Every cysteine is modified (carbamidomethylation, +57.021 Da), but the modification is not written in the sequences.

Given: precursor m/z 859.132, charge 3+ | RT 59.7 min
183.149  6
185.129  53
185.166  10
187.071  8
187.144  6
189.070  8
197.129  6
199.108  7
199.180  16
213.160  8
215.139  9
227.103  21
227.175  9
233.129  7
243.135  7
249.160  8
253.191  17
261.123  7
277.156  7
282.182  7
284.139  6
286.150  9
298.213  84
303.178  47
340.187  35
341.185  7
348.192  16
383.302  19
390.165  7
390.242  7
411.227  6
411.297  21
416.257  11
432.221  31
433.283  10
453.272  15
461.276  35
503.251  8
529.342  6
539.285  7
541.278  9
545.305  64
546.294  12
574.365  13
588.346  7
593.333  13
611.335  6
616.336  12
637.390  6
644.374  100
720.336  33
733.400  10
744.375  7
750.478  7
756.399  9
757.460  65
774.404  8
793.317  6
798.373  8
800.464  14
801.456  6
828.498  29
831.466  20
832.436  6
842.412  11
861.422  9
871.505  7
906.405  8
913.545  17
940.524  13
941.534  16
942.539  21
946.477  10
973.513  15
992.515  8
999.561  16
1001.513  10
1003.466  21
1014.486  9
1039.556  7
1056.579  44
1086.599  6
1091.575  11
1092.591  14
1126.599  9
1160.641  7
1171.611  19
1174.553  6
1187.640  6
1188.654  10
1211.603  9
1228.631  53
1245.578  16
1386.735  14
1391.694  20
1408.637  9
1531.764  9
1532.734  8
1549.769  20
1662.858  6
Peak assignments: b2 (185.13) | int IV-28 (185.17) | int PE-28 (199.11) | int LI-28 (199.18) | int IV (213.16) | int EL-28 (215.14) | int PE (227.10) | int LI (227.18) | int YP-28 (233.13) | int EL (243.14) | int IY-28 (249.16) | int YP (261.12) | int IY (277.16) | y2-17 (286.15) | b3 (298.21) | y2 (303.18) | int PEL (340.19) | a4 (383.30) | int YPE (390.17) | int LIY (390.24) | b4 (411.30) | y3 (432.22) | int PELL (453.27) | int ALIY (461.28) | int IYPE (503.25) | y4 (545.31) | b5 (574.37) | y5 (644.37) | y6 (757.46) | b7 (800.46) | y7 (828.50) | b8 (913.55) | y8 (942.54) | y19-18^2 (992.52) | y9 (999.56) | y19^2 (1001.51) | y10-17 (1039.56) | y10 (1056.58) | y11 (1171.61) | y12-17 (1211.60) | y12 (1228.63) | y13 (1391.69) | y15-18 (1531.76) | y15-17 (1532.73) | y15 (1549.77) | y16 (1662.86)
First choice: IALIYPELLGTYGDGGNAIVLEQR
Confidence: 99%
Formula: C117H187N29O36; Cleavages seen: 19 of 23; Source protein: Lipid II isoglutaminyl synthase (glutamine-hydrolyzing) subunit GatD (cobQ, Q0RSZ1); Residues: 9-32; Protein's organism: Frankia alni; Stretches of unproven order: I1-A2, P6-E7, G10-T11, Q23-R24

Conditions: The sample is from Frankia alni ACN14a. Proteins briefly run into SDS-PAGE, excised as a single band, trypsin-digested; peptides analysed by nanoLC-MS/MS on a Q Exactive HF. Experimental condition: strain: ACN14a. Digestion of the proteins employed trypsin.